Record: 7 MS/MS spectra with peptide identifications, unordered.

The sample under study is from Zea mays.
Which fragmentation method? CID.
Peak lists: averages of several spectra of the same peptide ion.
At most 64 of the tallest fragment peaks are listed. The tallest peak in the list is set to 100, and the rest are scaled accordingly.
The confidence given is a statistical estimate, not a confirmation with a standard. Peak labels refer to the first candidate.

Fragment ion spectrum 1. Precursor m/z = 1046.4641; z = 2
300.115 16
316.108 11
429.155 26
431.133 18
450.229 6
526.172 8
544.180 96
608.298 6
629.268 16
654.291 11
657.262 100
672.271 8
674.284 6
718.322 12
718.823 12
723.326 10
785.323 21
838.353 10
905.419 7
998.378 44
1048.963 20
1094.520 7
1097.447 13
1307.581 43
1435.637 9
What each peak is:
| m/z | ion |
|---|---|
| 450.229 | y4 |
| 608.298 | y6 +GT |
| 723.326 | y7 +N[Deamidated] |
| 838.353 | y8 +D |
| 998.378 | y9 +C[Carbamidomethyl] |
| 1097.447 | y10 +V |
| 1307.581 | y12 +PL |
| 654.291 | y12(2+) |
| 1435.637 | y13 +Q |
| 718.322 | y13(2+) |
| 300.115 | b3 +[Acetyl]-ADA |
| 429.155 | b4 +E |
| 544.180 | b5 +D |
| 657.262 | b6 +I |
| 785.323 | b7 +Q |
| 1094.520 | b10 +PLV |
| 526.172 | b5-H2O |
| 629.268 | a6 |
| 316.108 | int(DAE) |
| 431.133 | int(DAED) |
| 718.823 | y13(2+) 13C |
First choice: [Acetyl]-ADAEDIQPLVC[Carbamidomethyl]DN[Deamidated]GTGM[Oxidation]VK (high, 99%)
Intensity explained: 92%

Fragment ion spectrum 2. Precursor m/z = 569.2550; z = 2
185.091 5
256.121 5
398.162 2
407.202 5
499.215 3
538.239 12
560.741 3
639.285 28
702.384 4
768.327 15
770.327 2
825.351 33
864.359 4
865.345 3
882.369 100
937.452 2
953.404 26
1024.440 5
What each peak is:
| m/z | ion |
|---|---|
| 407.202 | y3 +MTR |
| 538.239 | y4 +M |
| 639.285 | y5 +T |
| 768.327 | y6 +E |
| 825.351 | y7 +G |
| 882.369 | y8 +G |
| 953.404 | y9 +A |
| 1024.440 | y10 +A |
| 185.091 | b2 +[Acetyl]-AA |
| 864.359 | y8-H2O |
| 865.345 | y8-NH3 |
| 560.741 | precursor-NH3(2+) |
First choice: [Acetyl]-AAAGGETMMTR (high, 99%)
Intensity explained: 93%

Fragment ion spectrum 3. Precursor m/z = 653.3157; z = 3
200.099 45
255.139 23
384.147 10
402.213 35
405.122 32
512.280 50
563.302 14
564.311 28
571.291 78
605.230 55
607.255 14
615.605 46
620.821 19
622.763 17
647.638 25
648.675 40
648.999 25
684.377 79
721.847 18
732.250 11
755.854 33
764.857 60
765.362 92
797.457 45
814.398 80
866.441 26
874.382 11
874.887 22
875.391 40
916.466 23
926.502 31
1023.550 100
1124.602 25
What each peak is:
| m/z | ion |
|---|---|
| 571.291 | y4 |
| 684.377 | y5 +I |
| 797.457 | y6 +I |
| 926.502 | y7 +E |
| 1023.550 | y8 +P |
| 512.280 | y8(2+) |
| 1124.602 | y9 +T |
| 764.857 | y13(2+) |
| 814.398 | y14(2+) +V |
| 200.099 | b3 +AGA |
| 755.854 | y13-H2O(2+) |
| 647.638 | precursor-NH3(3+) |
| 405.122 | int(SDSD) |
| 765.362 | y13(2+) 13C |
First choice: AGAMVSDSDTPEIIWTHK (high, 99%)
Intensity explained: 62%

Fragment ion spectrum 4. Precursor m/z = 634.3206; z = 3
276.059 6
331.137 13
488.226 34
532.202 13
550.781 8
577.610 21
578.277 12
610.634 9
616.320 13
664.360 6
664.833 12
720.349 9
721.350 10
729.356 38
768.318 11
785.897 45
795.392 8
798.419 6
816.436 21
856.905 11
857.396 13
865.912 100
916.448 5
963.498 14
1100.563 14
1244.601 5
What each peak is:
| m/z | ion |
|---|---|
| 488.226 | y4 |
| 616.320 | y5 +K |
| 816.436 | y7 +SL |
| 963.498 | y8 +F |
| 1100.563 | y9 +H |
| 550.781 | y9(2+) |
| 664.833 | y11(2+) +EV |
| 729.356 | y12(2+) +E |
| 785.897 | y13(2+) +I |
| 865.912 | y14(2+) +C[Carbamidomethyl] |
| 577.610 | y14(3+) |
| 610.634 | y15(3+) +V |
| 331.137 | b3 +AVC[Carbamidomethyl] |
| 798.419 | y7-H2O |
| 720.349 | y12-H2O(2+) |
| 856.905 | y14-H2O(2+) |
| 857.396 | y14-NH3(2+) |
| 532.202 | int(C[Carbamidomethyl]IEE) |
First choice: AVC[Carbamidomethyl]IEEVHFSLKPEDK (high, 99%)
Intensity explained: 86%

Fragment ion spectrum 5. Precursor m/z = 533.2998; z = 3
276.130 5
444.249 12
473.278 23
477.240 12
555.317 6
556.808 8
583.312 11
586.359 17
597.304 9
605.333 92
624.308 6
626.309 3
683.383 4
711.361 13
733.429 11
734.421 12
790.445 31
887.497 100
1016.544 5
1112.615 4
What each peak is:
| m/z | ion |
|---|---|
| 473.278 | y4 |
| 586.359 | y5 +L |
| 733.429 | y6 +F |
| 790.445 | y7 +G |
| 887.497 | y8 +P |
| 444.249 | y8(2+) |
| 1112.615 | y10 +PQ |
| 556.808 | y10(2+) |
| 605.333 | y11(2+) +P |
| 276.130 | b3 +AGF |
| 583.312 | b6 +IPP |
| 711.361 | b7 +Q |
| 555.317 | a6 |
| 683.383 | a7 |
| 477.240 | int(PPQPG) |
| 624.308 | int(PPQPGF) |
First choice: AGFIPPQPGFLNALR (high, 99%)
Intensity explained: 92%

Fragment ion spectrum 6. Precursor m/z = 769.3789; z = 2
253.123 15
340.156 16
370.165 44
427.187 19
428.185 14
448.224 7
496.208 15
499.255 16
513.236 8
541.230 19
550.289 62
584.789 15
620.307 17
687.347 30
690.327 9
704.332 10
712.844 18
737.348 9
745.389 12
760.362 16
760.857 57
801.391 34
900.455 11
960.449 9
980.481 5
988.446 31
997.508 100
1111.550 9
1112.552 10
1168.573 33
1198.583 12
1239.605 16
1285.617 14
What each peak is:
| m/z | ion |
|---|---|
| 253.123 | y2 +PH |
| 340.156 | y3 +S |
| 550.289 | y5 +PI |
| 687.347 | y6 +H |
| 801.391 | y7 +N |
| 900.455 | y8 +V |
| 997.508 | y9 +P |
| 499.255 | y9(2+) |
| 1111.550 | y10 +N |
| 1168.573 | y11 +G |
| 584.789 | y11(2+) |
| 1239.605 | y12 +A |
| 620.307 | y12(2+) |
| 712.844 | y14(2+) +GQ |
| 370.165 | b4 |
| 427.187 | b5 +G |
| 541.230 | b6 +N |
| 737.348 | b8 +PV |
| 988.446 | b10 +NH |
| 1198.583 | b12 +PI |
| 1285.617 | b13 +S |
| 980.481 | y9-NH3 |
| 704.332 | y14-NH3(2+) |
| 513.236 | a6 |
| 960.449 | a10 |
| 760.362 | precursor-H2O(2+) |
| 760.857 | precursor-NH3(2+) |
| 448.224 | int(PVNH) |
| 1112.552 | y10 13C |
First choice: [Acetyl]-AGQAGNPVNHPISPH (high, 99%)
Intensity explained: 93%

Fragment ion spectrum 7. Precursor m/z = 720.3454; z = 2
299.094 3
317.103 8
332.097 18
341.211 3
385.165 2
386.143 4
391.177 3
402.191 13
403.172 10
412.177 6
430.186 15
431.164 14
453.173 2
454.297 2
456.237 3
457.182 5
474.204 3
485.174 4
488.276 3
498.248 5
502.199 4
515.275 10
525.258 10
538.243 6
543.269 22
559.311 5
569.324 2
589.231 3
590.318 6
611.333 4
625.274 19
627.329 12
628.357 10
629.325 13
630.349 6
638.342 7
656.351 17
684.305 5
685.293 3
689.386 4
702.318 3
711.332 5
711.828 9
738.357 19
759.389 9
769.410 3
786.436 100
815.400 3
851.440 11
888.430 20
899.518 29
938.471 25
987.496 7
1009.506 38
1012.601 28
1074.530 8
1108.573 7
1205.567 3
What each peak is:
| m/z | ion |
|---|---|
| 391.177 | y3 +DEK |
| 538.243 | y4 +F |
| 625.274 | y5 +S |
| 738.357 | y6 +L |
| 851.440 | y7 +I |
| 938.471 | y8 +S |
| 1009.506 | y9 +A |
| 1108.573 | y10 +V |
| 332.097 | b3 +C[Carbamidomethyl]GN |
| 431.164 | b4 +V |
| 502.199 | b5 +A |
| 589.231 | b6 +S |
| 702.318 | b7 +I |
| 815.400 | b8 +L |
| 485.174 | b5-NH3 |
| 684.305 | b7-H2O |
| 685.293 | b7-NH3 |
| 403.172 | a4 |
| 474.204 | a5 |
| 711.332 | precursor-H2O(2+) |
| 711.828 | precursor-NH3(2+) |
First choice: C[Carbamidomethyl]GNVASILSFDEK (high, 99%)
Intensity explained: 34%